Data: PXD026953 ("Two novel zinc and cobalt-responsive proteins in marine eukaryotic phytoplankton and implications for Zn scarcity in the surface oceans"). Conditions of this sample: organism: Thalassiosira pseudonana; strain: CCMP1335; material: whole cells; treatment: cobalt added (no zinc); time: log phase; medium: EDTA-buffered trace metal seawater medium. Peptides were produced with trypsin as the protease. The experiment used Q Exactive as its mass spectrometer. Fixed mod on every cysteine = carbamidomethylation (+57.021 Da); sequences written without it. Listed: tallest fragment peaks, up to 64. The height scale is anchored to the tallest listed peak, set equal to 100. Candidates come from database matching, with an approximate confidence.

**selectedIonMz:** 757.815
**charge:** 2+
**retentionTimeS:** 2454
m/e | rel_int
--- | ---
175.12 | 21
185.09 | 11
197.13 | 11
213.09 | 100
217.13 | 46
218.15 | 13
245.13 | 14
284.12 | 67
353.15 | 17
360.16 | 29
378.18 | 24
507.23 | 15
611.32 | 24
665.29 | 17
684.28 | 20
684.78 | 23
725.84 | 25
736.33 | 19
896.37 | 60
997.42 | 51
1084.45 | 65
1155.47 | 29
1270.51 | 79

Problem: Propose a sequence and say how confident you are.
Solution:
  FPDASTCASAECAK [99%]

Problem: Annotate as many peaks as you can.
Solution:
y2 218.15
y3 378.18
y4 507.23
y6 665.29
y7 736.33
y8 896.37
y9 997.42
y10 1084.45
y11 1155.47
y12 1270.51
y13²⁺ 684.28
b2 245.13
b3 360.16
a2 217.13
internal-PD-CO 185.09
internal-PD 213.09
internal-PDA 284.12
y13²⁺ isotope 684.78

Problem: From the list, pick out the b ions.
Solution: b2 and b3.

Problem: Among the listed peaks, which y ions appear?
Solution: y2, y3, y4, y6, y7, y8, y9, y10, y11, y12 and y13.